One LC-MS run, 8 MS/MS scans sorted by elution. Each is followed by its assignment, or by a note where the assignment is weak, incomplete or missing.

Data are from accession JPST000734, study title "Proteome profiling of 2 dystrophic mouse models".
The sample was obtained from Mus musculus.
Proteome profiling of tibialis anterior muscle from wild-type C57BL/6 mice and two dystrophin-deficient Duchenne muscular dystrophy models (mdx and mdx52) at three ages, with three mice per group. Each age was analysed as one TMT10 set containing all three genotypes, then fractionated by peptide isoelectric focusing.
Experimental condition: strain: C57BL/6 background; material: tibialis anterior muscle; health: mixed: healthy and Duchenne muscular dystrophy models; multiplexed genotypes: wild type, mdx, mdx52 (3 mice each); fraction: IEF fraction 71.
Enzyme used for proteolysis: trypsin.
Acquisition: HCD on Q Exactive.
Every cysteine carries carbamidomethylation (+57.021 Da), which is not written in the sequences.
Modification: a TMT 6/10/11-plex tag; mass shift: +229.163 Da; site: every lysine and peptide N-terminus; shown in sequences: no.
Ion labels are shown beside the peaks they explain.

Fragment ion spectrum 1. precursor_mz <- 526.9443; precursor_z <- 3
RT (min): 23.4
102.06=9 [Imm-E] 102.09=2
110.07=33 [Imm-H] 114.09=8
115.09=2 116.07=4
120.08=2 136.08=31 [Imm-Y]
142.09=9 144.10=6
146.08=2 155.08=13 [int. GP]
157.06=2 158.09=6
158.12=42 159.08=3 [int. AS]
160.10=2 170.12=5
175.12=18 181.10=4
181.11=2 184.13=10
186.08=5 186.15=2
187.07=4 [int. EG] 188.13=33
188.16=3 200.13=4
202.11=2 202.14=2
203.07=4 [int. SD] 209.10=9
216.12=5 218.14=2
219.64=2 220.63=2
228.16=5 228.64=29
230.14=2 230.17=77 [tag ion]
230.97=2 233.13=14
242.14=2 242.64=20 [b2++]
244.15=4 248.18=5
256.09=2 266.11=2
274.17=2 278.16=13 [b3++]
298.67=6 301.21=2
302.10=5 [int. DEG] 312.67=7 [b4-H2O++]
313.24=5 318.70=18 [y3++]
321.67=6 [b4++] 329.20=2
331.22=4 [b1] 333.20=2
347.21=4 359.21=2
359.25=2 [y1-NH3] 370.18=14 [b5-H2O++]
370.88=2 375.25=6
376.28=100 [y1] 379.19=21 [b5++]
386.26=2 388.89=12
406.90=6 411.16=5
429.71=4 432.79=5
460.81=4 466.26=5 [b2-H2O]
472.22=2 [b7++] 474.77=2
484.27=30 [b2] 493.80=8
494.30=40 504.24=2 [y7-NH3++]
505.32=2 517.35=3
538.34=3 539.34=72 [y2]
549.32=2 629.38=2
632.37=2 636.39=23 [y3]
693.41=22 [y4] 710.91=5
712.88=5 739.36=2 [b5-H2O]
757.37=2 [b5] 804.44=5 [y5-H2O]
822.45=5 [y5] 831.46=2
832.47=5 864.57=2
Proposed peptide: TH[Oxidation]ASDEGPYK [more likely than not]

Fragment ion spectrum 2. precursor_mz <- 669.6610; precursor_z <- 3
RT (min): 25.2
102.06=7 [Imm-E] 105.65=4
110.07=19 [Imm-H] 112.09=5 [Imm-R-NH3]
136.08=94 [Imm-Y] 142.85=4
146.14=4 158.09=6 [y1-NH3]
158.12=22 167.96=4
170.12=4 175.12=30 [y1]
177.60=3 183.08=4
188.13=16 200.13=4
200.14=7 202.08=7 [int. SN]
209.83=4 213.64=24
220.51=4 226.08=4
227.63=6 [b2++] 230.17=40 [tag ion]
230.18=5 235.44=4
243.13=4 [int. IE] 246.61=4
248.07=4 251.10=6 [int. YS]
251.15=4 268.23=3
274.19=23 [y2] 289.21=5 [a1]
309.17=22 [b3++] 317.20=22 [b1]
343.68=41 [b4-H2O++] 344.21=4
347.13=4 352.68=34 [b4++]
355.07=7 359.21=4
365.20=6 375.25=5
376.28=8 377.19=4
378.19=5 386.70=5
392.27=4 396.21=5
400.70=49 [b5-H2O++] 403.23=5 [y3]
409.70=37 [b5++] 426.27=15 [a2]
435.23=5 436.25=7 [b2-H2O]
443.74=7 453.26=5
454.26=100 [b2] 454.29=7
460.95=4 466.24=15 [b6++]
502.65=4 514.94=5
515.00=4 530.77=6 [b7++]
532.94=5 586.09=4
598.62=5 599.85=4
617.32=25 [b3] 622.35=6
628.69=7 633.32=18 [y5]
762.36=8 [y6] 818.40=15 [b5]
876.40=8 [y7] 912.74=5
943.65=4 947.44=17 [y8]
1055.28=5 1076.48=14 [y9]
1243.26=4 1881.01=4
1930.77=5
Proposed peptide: SHYSNIEANESE[Methyl]EVR [highly likely]
Modifications: methylation on E12
Monoisotopic mass: 2005.9544 Da
Precursor error: +3.4 ppm
Intensity explained: 71%
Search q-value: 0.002
Residues the ladder does not order: S11-E12

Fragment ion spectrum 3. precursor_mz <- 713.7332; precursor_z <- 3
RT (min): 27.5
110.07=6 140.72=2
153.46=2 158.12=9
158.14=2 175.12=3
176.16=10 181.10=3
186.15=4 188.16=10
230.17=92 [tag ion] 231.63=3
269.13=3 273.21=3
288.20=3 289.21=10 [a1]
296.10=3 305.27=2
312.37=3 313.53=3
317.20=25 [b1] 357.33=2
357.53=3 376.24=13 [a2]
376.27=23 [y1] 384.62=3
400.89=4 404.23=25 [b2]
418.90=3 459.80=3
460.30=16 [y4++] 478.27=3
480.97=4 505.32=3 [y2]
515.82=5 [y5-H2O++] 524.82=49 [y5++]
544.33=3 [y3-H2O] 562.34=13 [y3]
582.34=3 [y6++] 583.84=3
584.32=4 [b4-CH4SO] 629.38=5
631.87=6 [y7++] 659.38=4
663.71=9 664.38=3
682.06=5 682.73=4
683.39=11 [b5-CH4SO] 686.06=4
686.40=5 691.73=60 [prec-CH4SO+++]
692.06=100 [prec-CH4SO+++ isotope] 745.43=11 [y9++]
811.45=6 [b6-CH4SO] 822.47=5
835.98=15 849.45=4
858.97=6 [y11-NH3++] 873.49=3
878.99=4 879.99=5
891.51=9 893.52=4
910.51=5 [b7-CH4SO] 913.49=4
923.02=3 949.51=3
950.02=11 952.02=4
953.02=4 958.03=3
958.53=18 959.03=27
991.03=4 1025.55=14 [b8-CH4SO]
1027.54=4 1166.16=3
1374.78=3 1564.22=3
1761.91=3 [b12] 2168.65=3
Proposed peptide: SSPM[Oxidation]VQVDEKGEK isolated at M+2 [highly likely]; else SSP[Oxidation]MVQVDEKGEK isolated at M+2 [less likely]
These differ only in where the modification sits.
Modifications: oxidation on M4
Monoisotopic mass: 2136.1705 Da
Intensity explained: 64%
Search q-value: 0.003
Residues the ladder does not order: P3-M4, V5-Q6

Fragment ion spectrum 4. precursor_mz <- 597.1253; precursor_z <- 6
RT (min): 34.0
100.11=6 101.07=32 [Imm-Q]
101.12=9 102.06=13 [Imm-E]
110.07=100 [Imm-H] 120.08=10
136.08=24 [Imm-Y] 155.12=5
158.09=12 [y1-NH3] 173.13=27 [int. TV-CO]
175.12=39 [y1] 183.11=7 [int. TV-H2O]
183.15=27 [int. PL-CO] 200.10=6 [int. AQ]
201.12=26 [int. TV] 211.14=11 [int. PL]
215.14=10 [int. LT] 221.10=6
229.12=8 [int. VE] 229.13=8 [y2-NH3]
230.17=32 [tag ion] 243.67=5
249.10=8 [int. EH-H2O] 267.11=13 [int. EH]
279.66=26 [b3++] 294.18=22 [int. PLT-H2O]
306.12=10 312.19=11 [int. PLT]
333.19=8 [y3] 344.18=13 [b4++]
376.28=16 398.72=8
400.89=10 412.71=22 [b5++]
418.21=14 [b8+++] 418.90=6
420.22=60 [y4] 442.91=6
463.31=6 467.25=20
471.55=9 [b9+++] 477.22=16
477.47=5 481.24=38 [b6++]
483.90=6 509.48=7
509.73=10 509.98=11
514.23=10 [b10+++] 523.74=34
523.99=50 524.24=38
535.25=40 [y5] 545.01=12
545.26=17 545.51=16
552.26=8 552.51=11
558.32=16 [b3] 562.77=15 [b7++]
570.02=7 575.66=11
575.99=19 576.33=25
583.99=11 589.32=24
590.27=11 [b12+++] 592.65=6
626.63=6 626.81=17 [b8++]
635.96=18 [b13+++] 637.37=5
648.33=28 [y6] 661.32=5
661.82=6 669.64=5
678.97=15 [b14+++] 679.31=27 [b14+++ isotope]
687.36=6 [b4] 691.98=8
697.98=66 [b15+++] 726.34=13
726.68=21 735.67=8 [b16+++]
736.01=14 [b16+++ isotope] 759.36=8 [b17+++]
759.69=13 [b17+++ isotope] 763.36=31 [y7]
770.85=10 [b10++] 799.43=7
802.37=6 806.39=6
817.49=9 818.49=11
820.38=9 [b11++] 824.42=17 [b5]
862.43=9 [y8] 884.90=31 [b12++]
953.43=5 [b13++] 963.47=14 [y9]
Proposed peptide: RGDEHHYQCQVEHEGLAQPLTVDLDSSAR isolated at M+1 [almost certain]
Modifications: only the fixed ones
Monoisotopic mass: 3575.7014 Da
Intensity explained: 65%
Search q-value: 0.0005
Residues the ladder does not order: R1-D3, Q18-L20, S27-A28

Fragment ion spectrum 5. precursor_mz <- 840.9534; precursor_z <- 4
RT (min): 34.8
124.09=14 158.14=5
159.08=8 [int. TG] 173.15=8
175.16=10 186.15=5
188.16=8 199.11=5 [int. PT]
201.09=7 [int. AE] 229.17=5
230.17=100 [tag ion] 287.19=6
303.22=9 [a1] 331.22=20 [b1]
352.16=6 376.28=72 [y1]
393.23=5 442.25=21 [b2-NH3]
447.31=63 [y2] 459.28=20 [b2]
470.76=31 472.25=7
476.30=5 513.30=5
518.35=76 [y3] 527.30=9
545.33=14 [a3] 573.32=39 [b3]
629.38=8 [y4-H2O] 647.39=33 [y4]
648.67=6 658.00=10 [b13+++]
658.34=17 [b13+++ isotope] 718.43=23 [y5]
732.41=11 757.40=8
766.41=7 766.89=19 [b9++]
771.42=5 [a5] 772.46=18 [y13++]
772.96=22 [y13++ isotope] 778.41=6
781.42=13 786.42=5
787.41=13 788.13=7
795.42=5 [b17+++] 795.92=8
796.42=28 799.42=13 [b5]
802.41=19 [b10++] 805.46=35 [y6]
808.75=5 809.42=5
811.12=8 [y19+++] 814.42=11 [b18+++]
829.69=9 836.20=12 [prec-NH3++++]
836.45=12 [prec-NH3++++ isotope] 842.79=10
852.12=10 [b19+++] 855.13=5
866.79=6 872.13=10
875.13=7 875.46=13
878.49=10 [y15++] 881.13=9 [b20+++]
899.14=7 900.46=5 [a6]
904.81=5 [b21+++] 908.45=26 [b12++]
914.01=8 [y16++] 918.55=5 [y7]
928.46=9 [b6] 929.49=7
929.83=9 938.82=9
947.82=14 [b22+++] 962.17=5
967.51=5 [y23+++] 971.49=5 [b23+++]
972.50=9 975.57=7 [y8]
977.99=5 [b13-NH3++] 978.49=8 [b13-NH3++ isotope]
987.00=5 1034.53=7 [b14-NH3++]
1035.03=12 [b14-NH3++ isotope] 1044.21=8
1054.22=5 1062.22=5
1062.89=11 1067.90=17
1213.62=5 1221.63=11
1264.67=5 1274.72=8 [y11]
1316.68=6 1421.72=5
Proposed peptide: TQNPEESCKAPDRIPTTGISAEAAK isolated at M+2 [almost certain]
Modifications: only the fixed ones
Monoisotopic mass: 3357.7807 Da
Intensity explained: 67%
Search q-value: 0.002
Residues the ladder does not order: P4-E5, S7-K9, P11-D12, P15-T17

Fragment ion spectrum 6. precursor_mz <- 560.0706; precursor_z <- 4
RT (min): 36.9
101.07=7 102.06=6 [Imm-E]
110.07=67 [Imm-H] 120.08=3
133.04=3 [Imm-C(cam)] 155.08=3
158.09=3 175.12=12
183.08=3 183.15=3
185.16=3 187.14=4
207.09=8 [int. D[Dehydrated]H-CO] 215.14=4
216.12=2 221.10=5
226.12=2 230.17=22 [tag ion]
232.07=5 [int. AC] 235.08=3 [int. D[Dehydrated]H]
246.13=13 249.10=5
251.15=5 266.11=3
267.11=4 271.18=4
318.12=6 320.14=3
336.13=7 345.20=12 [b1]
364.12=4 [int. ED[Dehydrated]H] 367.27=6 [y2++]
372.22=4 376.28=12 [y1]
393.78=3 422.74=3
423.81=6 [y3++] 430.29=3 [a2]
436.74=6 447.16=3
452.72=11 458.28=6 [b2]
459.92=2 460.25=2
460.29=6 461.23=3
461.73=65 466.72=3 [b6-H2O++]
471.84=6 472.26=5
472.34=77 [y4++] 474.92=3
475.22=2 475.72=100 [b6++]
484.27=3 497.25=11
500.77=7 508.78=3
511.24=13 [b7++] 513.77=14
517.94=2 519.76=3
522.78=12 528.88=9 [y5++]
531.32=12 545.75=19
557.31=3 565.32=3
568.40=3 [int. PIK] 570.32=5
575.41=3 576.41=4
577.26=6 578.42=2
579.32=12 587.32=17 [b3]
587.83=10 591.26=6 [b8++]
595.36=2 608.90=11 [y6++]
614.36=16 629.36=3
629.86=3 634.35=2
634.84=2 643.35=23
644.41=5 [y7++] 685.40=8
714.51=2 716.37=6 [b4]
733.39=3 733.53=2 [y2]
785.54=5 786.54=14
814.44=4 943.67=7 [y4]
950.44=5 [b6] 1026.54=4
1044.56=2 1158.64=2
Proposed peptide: DLEED[Dehydrated]HACIPIKK [highly likely]
Modifications: dehydration on D5
Monoisotopic mass: 2236.2494 Da
Precursor error: +1.7 ppm
Intensity explained: 48%
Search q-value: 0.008
Residues the ladder does not order: D5-H6

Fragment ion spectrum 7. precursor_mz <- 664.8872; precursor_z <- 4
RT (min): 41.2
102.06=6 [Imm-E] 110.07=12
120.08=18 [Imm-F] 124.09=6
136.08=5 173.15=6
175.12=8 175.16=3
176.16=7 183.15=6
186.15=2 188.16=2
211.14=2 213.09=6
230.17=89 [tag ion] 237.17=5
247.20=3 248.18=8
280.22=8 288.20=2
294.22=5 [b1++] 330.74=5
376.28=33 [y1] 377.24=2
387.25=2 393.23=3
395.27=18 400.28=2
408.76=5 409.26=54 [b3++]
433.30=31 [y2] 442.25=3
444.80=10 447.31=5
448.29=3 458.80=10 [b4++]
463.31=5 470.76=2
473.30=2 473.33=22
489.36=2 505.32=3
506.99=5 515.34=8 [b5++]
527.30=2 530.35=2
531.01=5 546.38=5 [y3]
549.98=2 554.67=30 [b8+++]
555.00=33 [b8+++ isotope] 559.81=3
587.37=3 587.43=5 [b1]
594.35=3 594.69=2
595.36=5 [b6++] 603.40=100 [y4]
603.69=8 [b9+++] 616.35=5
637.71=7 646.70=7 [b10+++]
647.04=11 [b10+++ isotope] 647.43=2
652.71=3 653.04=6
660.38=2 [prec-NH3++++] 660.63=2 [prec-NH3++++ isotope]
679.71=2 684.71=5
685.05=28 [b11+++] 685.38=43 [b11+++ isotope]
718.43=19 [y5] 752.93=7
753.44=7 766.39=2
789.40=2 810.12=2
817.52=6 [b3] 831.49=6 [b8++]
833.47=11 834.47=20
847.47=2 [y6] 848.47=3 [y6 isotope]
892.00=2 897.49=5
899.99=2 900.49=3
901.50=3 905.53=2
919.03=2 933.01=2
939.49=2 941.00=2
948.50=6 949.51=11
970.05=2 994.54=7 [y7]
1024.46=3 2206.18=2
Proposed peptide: KTEVLCKDFEDGIGK isolated at M+1 [almost certain]
Modifications: only the fixed ones
Monoisotopic mass: 2654.5125 Da
Intensity explained: 63%
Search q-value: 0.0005
Residues the ladder does not order: T2-E3, K7-D8

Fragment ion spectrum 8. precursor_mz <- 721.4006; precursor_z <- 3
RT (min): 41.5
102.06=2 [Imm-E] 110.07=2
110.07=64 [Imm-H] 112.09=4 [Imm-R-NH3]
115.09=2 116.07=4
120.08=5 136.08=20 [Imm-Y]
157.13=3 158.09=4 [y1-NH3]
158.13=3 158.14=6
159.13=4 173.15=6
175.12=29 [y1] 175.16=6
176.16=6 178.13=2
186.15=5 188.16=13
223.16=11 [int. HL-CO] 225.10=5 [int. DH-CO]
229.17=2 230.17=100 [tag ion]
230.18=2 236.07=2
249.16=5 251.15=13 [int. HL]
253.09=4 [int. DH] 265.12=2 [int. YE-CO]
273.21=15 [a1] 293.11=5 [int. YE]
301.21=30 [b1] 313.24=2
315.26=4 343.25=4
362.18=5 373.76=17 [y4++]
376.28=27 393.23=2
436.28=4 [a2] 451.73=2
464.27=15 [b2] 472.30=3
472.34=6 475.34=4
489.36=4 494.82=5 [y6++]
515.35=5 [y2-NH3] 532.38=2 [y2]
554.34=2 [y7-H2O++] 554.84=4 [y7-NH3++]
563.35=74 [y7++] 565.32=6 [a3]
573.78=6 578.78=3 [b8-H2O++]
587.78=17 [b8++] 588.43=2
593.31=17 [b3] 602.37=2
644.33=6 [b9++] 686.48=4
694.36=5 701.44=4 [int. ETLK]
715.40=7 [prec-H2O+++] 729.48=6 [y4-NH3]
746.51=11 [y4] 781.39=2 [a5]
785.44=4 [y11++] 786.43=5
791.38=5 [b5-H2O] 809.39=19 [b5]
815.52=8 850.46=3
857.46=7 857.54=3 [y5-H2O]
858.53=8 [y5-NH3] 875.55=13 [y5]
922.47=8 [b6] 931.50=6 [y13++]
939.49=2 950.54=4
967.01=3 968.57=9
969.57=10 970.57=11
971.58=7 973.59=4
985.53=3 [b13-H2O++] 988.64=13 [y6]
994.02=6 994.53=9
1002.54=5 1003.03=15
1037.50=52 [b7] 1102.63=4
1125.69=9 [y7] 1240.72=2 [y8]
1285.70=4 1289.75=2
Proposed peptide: AYEESLDHLETLKR [almost certain]
Modifications: only the fixed ones
Monoisotopic mass: 2161.1785 Da
Precursor error: +0.7 ppm
Intensity explained: 70%
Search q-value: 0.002
Cleavage: one end was not made by the enzyme
Residues the ladder does not order: E4-S5, T11-L12